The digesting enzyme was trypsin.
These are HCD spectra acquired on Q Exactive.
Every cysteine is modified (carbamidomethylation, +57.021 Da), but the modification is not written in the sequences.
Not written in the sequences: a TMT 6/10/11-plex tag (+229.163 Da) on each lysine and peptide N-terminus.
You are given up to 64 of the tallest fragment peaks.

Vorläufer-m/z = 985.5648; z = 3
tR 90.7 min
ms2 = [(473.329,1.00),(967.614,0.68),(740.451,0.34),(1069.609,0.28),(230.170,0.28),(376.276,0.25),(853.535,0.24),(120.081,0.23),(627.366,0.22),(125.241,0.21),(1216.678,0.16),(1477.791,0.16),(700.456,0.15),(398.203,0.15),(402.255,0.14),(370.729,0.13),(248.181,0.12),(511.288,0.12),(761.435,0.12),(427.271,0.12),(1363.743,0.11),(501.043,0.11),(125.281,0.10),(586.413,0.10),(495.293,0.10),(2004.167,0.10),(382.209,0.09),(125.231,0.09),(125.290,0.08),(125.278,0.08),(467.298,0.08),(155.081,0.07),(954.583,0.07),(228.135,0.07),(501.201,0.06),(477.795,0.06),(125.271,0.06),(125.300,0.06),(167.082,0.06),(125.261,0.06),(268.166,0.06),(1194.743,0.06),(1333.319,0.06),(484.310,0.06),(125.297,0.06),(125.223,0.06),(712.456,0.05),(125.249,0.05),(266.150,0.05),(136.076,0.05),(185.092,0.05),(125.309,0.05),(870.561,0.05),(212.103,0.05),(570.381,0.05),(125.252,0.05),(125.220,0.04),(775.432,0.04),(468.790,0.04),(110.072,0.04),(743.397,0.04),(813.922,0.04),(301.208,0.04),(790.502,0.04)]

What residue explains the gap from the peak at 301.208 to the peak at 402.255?
Gap 101.047: threonine (T), residue mass 101.048.

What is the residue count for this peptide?
Its length is 23 residues.

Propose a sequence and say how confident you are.
1. ATPQLLTDFFNPSVNLPGLNLPK, 99%

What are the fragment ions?
* 376.276 = y1
* 473.329 = y2
* 586.413 = y3
* 700.456 = y4
* 870.561 = y6
* 967.614 = y7
* 484.310 = y7²⁺
* 1194.743 = y9
* 301.208 = b1
* 402.255 = b2
* 627.366 = b4
* 740.451 = b5
* 853.535 = b6
* 954.583 = b7
* 1069.609 = b8
* 1216.678 = b9
* 1363.743 = b10
* 1477.791 = b11
* 427.271 = y6-NH3²⁺
* 712.456 = a5
* 155.081 = internal-PG
* 167.082 = internal-PS-H2O
* 185.092 = internal-PS
* 212.103 = internal-NP
* 228.135 = internal-NL
* 268.166 = internal-LPG
* 382.209 = internal-NLPG
* 398.203 = internal-NPSV
* 495.293 = internal-PGLNL
* 511.288 = internal-PSVNL
* 120.081 = immonium F
* 230.170 = tag ion